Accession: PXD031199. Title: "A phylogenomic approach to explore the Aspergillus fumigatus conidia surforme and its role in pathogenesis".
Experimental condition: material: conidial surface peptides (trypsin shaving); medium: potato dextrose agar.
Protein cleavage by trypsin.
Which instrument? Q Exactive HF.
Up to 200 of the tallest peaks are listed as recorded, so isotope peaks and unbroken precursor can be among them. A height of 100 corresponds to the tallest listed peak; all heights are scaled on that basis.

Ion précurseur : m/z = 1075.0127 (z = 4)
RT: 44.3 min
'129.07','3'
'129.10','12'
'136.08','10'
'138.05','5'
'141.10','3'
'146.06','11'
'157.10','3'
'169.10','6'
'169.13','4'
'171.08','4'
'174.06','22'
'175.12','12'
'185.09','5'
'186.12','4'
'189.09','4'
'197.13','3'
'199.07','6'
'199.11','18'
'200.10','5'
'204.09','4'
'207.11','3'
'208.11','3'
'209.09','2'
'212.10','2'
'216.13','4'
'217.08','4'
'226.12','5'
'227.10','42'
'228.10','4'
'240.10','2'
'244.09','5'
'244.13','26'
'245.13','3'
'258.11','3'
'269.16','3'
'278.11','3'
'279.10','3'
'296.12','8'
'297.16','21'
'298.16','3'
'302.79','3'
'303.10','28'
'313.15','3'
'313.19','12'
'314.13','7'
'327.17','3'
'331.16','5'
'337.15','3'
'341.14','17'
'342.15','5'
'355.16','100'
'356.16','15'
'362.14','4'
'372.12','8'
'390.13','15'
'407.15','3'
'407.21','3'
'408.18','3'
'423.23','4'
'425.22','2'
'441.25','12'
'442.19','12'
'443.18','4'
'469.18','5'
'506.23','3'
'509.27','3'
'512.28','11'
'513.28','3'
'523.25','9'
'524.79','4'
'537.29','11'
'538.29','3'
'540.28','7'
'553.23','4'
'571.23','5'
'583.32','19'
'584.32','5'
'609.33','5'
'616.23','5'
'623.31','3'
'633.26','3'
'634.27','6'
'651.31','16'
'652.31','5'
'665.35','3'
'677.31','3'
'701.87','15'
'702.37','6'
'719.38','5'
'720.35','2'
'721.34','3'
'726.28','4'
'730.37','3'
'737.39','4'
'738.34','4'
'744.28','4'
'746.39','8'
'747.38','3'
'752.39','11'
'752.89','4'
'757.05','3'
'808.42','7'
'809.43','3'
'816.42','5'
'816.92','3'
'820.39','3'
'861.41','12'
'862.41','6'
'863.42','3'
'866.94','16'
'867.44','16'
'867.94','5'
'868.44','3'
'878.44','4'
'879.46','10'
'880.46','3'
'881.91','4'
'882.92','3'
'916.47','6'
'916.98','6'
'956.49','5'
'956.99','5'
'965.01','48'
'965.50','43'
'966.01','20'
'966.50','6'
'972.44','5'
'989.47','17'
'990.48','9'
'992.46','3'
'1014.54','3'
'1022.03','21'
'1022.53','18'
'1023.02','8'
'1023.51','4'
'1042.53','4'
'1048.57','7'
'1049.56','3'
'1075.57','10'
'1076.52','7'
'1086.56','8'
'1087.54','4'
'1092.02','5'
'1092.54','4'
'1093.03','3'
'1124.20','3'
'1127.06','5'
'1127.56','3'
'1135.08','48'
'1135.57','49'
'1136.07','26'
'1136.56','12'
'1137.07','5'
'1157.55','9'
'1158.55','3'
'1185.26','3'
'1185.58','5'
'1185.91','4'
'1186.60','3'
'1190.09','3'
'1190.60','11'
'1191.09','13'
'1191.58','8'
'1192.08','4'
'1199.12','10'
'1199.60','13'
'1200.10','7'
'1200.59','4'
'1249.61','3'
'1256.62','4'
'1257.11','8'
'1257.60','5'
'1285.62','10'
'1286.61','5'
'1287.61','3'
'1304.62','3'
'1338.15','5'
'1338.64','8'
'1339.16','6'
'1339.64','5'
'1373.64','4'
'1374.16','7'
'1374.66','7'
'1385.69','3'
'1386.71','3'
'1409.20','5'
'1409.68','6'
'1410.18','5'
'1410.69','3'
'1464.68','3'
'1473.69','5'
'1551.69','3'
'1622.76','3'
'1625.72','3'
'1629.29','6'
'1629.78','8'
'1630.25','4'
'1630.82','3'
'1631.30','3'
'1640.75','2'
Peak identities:
355.16,PEQ internal
1135.57,y19 2+ 13C
965.01,y16 2+
1135.08,y19 2+
965.50,y16 2+ 13C
303.10,b2
1136.07,y19 2+ 13C2
174.06,b1
297.16,QPA internal
1022.03,y17 2+
966.01,y16 2+ 13C2
583.32,PSKQAA internal
1022.53,y17 2+ 13C
341.14,DQP internal
867.44,y14 2+ 13C
651.31,PEQPAQ internal
866.94,y14 2+
356.16,PEQ internal 13C
701.87,y11 2+
390.13,b3
313.19,PSK internal
441.25,QPSK internal
175.12,y1
442.19,SPEQ internal
1190.60,y20-NH3 2+
512.28,PSKQA internal
537.29,y4
146.06,a1
752.39,y12 2+
136.08,imm. Y
1199.12,y20 2+
523.25,PEQPA internal
1338.64,y22 2+ 13C
1086.56,y18 2+
372.12,b3-H2O
296.12,ESP-H2O internal
1023.02,y17 2+ 13C2
1629.78,y28 2+ 13C
314.13,ESP internal
1048.57,y8
916.47,y15 2+
1629.29,y28 2+
916.98,y15 2+ 13C
956.49,y16-NH3 2+
469.18,b4-H2O
609.33,PAQPSK internal
584.32,PSKQAA internal 13C
816.42,y13 2+
331.16,TQT internal
616.23,b5
867.94,y14 2+ 13C2
1185.58,y31 3+ 13C
1338.15,y22 2+
652.31,PEQPAQ internal 13C
956.99,y16-NH3 2+ 13C
342.15,DQP internal 13C
1286.61,b34 3+
1409.20,y24 2+
362.14,a3
752.89,y12 2+ 13C
1373.64,y23 2+
1256.62,y21 2+
524.79,y8 2+
726.28,b6-H2O
744.28,b6
665.35,y5
1385.69,y11-NH3
337.15,PEQ-H2O internal
298.16,QPA internal 13C
313.15,QPS internal
1185.26,y31 3+
757.05,y19 3+
1190.09,y20-H2O 2+
868.44,y14 2+ 13C3
816.92,y13 2+ 13C
1386.71,y11-NH3 13C
407.15,YDQ internal
1464.68,y25-NH3 2+
327.17,QTP internal
513.28,PSKQA internal 13C
1622.76,b15
1551.69,b14
425.22,QPAQ internal
Likeliest peptide: [Acetyl]-MESPEQPAQPSKQAAYDQPENPVTQTPQEQRVQPHQR (99%)
Mods: acetylation on the N-terminus | Calculated monoisotopic mass: 4296.0254 Da | Precursor error: -0.9 ppm | Bonds covered: 25 of 36 | Precursor neutral mass: 4296.022 Da | Residues whose order the peaks leave open: P4-E5, P7-Q9, P10-Q13, P27-E29, Q30-V32, H35-Q36